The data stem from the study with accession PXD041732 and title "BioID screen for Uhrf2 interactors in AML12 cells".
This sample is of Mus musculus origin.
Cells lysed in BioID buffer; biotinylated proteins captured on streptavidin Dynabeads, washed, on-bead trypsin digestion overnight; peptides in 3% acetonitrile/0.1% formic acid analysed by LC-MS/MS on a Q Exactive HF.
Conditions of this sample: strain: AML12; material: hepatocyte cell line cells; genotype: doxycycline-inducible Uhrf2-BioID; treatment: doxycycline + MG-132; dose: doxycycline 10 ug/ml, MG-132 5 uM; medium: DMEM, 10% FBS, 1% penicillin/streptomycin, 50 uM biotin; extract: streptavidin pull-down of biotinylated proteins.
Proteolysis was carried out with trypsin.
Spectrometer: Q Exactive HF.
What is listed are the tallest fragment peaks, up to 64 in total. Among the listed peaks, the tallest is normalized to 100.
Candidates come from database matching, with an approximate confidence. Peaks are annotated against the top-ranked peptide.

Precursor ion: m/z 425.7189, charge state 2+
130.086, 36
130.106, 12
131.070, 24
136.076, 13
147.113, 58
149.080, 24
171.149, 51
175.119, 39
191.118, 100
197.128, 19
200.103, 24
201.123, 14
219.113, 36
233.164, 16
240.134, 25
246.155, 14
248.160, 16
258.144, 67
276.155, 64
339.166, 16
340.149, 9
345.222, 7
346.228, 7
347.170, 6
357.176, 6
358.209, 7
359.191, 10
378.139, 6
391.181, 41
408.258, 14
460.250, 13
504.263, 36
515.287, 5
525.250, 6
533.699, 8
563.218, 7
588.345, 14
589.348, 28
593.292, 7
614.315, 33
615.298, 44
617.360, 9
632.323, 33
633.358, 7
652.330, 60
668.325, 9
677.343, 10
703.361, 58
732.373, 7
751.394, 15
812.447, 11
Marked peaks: y1 +K 147.113, y2 +E 276.155, y3 +D 391.181, y4 +I 504.263, y5 +Q 632.323, y6 +A 703.361, b2 +FA 219.113, b3 +Q 347.170, b4 +I 460.250, y1-NH3 130.086, y2-H2O 258.144, y5-H2O 614.315, y5-NH3 615.298, a2 191.118, internal-AQ 200.103, internal-QID 357.176
Peptide call: FAQIDEK - 0.99
Elemental formula: C38H59N9O13
Calculated mass: 849.4232 Da
Precursor mass error: +0.0 ppm
Explained intensity: 54%
Backbone bonds with an ion: 6 of 6
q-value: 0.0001
Protein match: Inner centromere protein (Incenp, Q9WU62)
Position in protein: 578-584
Species: Mus musculus
Measured neutral mass: 849.423 Da
Residues the ladder does not order: none